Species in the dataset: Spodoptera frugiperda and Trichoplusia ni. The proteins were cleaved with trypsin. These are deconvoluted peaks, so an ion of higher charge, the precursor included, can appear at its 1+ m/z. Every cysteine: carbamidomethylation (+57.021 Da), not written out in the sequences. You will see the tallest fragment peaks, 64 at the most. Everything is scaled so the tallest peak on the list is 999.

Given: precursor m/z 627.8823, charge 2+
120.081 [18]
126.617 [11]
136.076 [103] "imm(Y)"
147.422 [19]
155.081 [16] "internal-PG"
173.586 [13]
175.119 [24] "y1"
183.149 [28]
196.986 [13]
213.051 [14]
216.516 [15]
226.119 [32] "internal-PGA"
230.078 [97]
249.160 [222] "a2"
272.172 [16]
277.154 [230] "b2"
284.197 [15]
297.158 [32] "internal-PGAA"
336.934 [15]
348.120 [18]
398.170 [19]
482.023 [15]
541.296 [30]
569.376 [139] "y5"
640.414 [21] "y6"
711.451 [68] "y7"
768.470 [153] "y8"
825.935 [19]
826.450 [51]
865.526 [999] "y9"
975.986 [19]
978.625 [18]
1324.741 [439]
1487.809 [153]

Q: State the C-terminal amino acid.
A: R (arginine).

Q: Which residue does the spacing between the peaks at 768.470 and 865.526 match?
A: A difference of 97.056 is observed; it matches proline (P), residue mass 97.053.

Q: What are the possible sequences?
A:
- YLLPGAAPALLR, probability 99%